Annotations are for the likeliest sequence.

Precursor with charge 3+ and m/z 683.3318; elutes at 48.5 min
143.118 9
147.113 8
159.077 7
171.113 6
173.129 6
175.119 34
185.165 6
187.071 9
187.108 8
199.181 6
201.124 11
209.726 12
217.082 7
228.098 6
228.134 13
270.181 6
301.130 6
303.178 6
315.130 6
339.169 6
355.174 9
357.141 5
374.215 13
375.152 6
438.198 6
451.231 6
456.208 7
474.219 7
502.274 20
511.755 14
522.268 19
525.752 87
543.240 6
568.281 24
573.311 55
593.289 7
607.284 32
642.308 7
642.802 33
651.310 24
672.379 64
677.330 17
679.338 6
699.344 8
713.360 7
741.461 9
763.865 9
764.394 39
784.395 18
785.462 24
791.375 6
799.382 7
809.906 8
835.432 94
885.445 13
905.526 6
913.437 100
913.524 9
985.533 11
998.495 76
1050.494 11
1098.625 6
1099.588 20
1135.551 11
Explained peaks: 175.119 -> y1 | 451.231 -> y3 | 522.268 -> y4 | 651.310 -> y5 | 764.394 -> y6 | 835.432 -> y7 | 998.495 -> y8 | 1135.551 -> y9 | 568.281 -> y9 2+ | 355.174 -> b3 | 713.360 -> b7 | 784.395 -> b8 | 913.437 -> b9 | 1050.494 -> b10 | 525.752 -> b10 2+ | 607.284 -> b11 2+ | 642.802 -> b12 2+ | 699.344 -> b13 2+ | 763.865 -> b14 2+ | 799.382 -> b15 2+ | 885.445 -> a9 | 677.330 -> p-H2O 3+ | 143.118 -> int. IG-CO | 171.113 -> int. IG | 301.130 -> int. HY
Top candidate: [+26.0157]-RGDIGSTAEHYALEAFER, possible, 45%

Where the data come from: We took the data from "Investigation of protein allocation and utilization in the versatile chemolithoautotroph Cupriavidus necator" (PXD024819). Sample species: Cupriavidus necator H16. Recorded for this sample: strain: H16 (DSM 428); genome: GCA_000009285.2; material: whole cells; setting: chemostat steady state; medium: minimal medium, ammonium limitation (fructose carbon source); dilution rate: 0.25 per hour. Digest: trypsin. MS instrument: Q Exactive HF | fragmentation: HCD.